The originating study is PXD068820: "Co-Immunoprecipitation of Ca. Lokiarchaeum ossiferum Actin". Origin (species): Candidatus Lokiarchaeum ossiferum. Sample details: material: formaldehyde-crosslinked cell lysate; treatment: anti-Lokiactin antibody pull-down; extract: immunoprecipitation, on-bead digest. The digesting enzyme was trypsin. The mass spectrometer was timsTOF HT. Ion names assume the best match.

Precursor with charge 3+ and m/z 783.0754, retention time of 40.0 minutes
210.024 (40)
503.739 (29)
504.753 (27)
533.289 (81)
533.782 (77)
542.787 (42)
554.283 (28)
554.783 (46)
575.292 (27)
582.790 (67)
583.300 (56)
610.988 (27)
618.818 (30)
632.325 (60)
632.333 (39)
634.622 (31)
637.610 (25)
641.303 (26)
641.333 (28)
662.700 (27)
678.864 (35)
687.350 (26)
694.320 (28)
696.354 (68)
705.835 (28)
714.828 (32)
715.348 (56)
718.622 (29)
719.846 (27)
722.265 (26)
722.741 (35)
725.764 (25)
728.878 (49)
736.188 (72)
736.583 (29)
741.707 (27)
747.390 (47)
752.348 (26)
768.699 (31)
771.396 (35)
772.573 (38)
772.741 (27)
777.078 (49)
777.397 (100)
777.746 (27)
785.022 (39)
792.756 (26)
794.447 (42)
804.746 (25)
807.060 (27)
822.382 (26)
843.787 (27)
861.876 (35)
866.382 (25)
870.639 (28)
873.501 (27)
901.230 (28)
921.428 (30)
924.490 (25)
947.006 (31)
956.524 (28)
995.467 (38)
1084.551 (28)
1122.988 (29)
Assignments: y5+ (533.289) | y8+ +YFI (956.524) | y9+ +Q (1084.551) | y9++ (542.787) | y13++ (728.878) | b9++ (554.283) | b10++ +G (582.790) | b11++ +V (632.325) | b12++ +Q (696.354) | y9-H2O++ (533.782) | b12-H2O++ (687.350) | p-H2O+++ (777.078) | p-NH3+++ (777.397)
Top candidate: QRLHEVQDTGVQYFITTSPK (confidence 90%)
Modifications: none; Error: +3.2 ppm; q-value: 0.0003; Protein: Dihydromethanophenazine:CoB--CoM heterodisulfide reductase subunit D (NEF87_000687, A0ABY6HLL8); Taxon: Candidatus Lokiarchaeum